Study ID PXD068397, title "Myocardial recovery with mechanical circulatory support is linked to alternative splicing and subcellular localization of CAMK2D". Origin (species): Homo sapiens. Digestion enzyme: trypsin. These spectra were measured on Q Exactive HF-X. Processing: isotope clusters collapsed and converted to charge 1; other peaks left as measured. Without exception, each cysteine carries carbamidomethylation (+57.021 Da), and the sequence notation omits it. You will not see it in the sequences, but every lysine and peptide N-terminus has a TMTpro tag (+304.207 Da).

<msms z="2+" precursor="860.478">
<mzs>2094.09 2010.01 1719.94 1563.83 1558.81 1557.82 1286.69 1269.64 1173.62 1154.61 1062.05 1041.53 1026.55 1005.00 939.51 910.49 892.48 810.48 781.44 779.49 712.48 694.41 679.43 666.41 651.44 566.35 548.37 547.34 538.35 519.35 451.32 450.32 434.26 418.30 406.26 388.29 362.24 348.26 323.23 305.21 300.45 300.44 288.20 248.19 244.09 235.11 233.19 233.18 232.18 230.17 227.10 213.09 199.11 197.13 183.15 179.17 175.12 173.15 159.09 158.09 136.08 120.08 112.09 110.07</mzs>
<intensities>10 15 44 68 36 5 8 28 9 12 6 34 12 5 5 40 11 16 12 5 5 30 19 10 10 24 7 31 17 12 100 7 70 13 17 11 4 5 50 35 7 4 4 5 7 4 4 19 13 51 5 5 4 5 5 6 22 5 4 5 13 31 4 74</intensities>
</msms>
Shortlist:
1. ELFSEMLDK | confident
Modified residues: only the fixed ones
Calculated mass: 1718.9410 Da
Bond coverage: 8 of 8
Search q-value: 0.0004
Protein: Intraflagellar transport protein 27 homolog (IFT27, Q9BW83)
Residues: 69-77
Neutral mass: 1718.941 Da
Peak assignments: 120.08 -> imm F, 235.11 -> internal FS, 305.21 -> cleaved tag, 406.26 -> a1, 434.26 -> b1, 451.32 -> y1, 519.35 -> a2, 547.34 -> b2, 566.35 -> y2, 666.41 -> a3, 679.43 -> y3, 694.41 -> b3, 781.44 -> b4, 810.48 -> y4, 892.48 -> b5-H2O, 910.49 -> b5, 939.51 -> y5, 1026.55 -> y6, 1041.53 -> b6, 1154.61 -> b7, 1173.62 -> y7, 1269.64 -> b8, 1286.69 -> y8, 1719.94 -> precursor